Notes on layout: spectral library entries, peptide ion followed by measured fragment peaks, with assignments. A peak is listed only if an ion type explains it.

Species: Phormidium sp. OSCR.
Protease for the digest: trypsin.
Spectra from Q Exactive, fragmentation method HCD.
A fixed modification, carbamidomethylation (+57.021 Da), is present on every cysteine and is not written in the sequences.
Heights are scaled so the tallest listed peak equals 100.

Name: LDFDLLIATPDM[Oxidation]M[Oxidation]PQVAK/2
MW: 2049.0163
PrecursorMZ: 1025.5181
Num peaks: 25
227.175 32 LL internal
229.118 36 b2
317.218 28 y3
342.202 61 DLL internal
376.187 48 b3
378.129 47 DFD internal
455.286 30 DLLI internal
489.271 25 FDLL internal
491.213 87 b4
542.331 49 y5
576.303 22 a5
586.288 23 b5-H2O
604.298 100 b5
689.382 22 a6
717.384 71 b6
772.405 19 y7-CH4SO
984.481 83 y9-CH4SO
1048.479 88 y9
1085.526 49 y10-CH4SO
1149.528 58 y10
1156.563 73 y11-CH4SO
1220.566 92 y11
1269.651 45 y12-CH4SO
1333.643 55 y12
1446.720 24 y13
Reliability: almost certain

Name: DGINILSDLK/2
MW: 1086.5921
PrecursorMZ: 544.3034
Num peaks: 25
84.081 5 Imm-K-NH3
86.097 100 Imm-L/I
88.040 4 a1
129.102 9 y1-H2O
130.086 3 y1-NH3
147.113 8 y1
173.056 3 b2
173.128 6 LS-CO internal
183.113 3 LS-H2O internal
200.140 5 IN-CO internal
201.123 7 LS internal
227.175 2 IL internal
228.134 7 IN internal
229.118 5 DL internal
258.145 3 a3
260.196 11 y2
286.141 7 b3
316.150 4 LSD internal
341.218 3 INI internal
375.225 2 y3
400.182 5 b4
462.255 9 y4
575.339 16 y5
688.425 5 y6
802.466 17 y7
Reliability: almost certain

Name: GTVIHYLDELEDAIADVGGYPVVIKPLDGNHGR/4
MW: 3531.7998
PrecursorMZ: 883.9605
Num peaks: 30
243.131 16 EL internal
245.074 19 DE internal
296.195 28 PVV internal
300.153 26 DAI internal
358.159 24 LDE internal
369.196 13 y3
392.180 13 YLD internal
540.261 50 y5
693.327 38 b12++
701.398 54 y13++
719.844 14 b13-H2O++
728.847 28 b13++
811.440 32 y15++
839.950 100 y16++
865.421 95 y8
889.486 32 y17++
899.463 21 b8
946.994 39 y18++
947.500 54 y18++ isotope
982.514 66 y19++
993.517 45 y9
1028.497 44 b9
1039.049 13 y20++
1106.603 37 y10
1141.580 29 b10
1205.683 16 y11
1270.610 14 b11
1385.642 18 b12
1401.797 34 y13
1456.688 55 b13
Reliability: almost certain